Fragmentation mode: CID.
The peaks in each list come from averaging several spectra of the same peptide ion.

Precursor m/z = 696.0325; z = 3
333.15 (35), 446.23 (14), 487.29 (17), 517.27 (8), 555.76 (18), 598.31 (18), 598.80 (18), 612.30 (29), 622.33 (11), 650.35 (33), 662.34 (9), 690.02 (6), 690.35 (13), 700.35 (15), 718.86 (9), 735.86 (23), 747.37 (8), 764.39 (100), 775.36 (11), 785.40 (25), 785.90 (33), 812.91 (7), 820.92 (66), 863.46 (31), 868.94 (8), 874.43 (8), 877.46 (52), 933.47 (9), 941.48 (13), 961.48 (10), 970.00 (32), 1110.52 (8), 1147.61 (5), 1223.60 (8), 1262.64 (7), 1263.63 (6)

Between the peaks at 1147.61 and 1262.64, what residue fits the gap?
The two peaks differ by 115.03; this matches asparagine (N) with deamidation, residue mass 115.03.

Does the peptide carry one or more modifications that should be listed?
Yes, the peptide is modified: deamidation on N9.

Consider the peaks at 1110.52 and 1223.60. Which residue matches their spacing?
Peak-to-peak difference 113.08; matches leucine or isoleucine (L/I), residue mass 113.08.

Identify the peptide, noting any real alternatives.
FGQLAVAHN[+0.9840]GNLVNYQALR, very high, 98%

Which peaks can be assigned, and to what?
764.39 [y6], 820.92 [y15²⁺], 877.46 [y16²⁺], 333.15 [b3], 650.35 [y5], 785.90 [y14²⁺ iso1], 970.00 [y18²⁺], 863.46 [y7], 612.30 [b12²⁺], 785.40 [y14²⁺], 735.86 [y13²⁺], 555.76 [b11²⁺], 487.29 [y4], 700.35 [y12²⁺], 446.23 [b4], 690.35 [precursor-NH3³⁺], 941.48 [y17²⁺], 961.48 [y18-NH3²⁺], 718.86 [b14²⁺], 1110.52 [b11], 517.27 [b5], 1223.60 [b12], 868.94 [y16-NH3²⁺], 747.37 [y6-NH3], 1262.64 [y11], 1263.63 [y11 iso1], 690.02 [precursor-H2O³⁺], 1147.61 [y10]

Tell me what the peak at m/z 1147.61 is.
The ion y10 gives the peak at m/z 1147.61; it corresponds to the last 10 residues (GNLVNYQALR), charge 1+.